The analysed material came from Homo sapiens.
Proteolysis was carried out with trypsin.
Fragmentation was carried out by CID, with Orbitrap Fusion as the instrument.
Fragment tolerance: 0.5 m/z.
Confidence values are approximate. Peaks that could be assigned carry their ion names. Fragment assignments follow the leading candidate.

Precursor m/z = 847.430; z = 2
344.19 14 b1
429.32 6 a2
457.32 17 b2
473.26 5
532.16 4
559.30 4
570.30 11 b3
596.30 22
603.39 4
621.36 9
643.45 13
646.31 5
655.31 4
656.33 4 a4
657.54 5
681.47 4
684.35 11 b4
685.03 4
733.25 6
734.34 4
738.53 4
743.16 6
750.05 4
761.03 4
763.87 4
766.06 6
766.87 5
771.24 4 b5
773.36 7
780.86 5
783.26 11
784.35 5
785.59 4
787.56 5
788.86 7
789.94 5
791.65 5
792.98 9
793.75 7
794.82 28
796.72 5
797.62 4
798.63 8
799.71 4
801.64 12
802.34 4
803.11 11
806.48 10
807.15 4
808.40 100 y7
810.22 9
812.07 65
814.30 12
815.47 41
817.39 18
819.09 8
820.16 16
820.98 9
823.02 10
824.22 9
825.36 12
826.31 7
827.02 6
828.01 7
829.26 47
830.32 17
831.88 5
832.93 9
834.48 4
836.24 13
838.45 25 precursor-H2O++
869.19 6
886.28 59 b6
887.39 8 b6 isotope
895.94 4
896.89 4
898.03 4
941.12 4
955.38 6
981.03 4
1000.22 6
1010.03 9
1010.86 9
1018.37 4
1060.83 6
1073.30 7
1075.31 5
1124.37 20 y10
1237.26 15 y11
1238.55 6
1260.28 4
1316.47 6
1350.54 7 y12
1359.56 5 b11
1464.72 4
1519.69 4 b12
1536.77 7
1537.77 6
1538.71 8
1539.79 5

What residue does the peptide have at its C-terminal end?
Arginine, i.e. R.

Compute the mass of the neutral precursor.
The value is 1692.845 Da, the product of (m/z − 1.00728) and 2.

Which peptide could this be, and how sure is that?
[TMT6plex]-NIINSDGGPYVC[Carbamidomethyl]R
Assignment confidence: 99%
Alternatives: -

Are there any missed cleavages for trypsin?
None.

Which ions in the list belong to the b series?
b1, b2, b3, b4, b5, b6, b11 and b12.